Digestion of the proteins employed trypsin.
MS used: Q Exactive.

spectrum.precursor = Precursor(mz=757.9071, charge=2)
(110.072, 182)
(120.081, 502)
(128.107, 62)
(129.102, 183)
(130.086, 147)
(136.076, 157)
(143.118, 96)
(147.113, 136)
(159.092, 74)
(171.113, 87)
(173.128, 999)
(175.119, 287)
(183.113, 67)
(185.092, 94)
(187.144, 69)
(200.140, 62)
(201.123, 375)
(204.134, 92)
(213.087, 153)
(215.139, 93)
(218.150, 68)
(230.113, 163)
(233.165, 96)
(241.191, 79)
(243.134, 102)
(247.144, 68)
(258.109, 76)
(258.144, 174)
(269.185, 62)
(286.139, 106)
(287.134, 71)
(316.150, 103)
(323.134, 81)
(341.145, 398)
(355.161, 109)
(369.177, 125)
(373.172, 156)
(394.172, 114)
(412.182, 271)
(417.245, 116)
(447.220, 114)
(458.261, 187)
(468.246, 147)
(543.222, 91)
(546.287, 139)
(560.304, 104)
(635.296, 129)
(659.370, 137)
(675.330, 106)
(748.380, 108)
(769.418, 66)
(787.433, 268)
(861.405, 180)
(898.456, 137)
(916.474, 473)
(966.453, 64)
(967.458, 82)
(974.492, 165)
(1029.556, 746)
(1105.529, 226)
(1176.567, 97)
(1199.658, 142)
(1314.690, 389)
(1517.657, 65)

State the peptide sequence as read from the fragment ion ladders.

The 2+ precursor at m/z 757.9071 corresponds to a neutral mass of 1513.800 Da.

The y ions, taken from the C-terminus, build up from water plus a proton (19.018):
y1 175.119: +156.101 = R
y3 417.245: +242.126 = a gap, perhaps E + L/I, or K + N
y4 546.287: +129.042 = E
y5 659.370: +113.083 = L/I
y6 787.433: +128.063 = Q
y7 916.474: +129.041 = E
y8 1029.556: +113.082 = L/I
y10 1199.658: +170.102 = a gap, perhaps A + V, or G + L/I
y11 1314.690: +115.032 = D
Spacing between the final y ion and MH+: 200.12 = a gap, perhaps L/I + S, or T + V

b fragments, read from the N-terminus, starting with one proton (1.007):
b2 201.123: +200.116 = a gap, perhaps L/I + S, or T + V
b3 316.150: +115.027 = D
b4 373.172: +57.022 = G

Joining the ladders at b 373.172 and y 1029.556: 113.09 = L/I

Sequence with mass gaps: [200.116]DGLLEQLE[242.126]R. L is written for L/I.

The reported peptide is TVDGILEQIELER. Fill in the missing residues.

TV accounts for the 200.116 gap (calc. 200.116).
LE accounts for the 242.126 gap (calc. 242.127).
Whole peptide: calculated 1513.799 Da, measured 1513.800.

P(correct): 0.99
Ions assigned: 143.118 (int(GI-CO)), 171.113 (int(GI)), 173.128 (a2), 175.119 (y1), 183.113 (b2-H2O), 201.123 (b2), 215.139 (int(LE-CO)), 230.113 (int(EQ-CO)), 243.134 (int(LE)), 258.109 (int(EQ)), 286.139 (int(DGI)), 287.134 (y2-NH3), 316.150 (b3), 355.161 (b4-H2O), 373.172 (b4), 417.245 (y3), 468.246 (b5-H2O), 546.287 (y4), 659.370 (y5), 769.418 (y6-H2O), 787.433 (y6), 898.456 (y7-H2O), 916.474 (y7), 1029.556 (y8), 1199.658 (y10), 1314.690 (y11)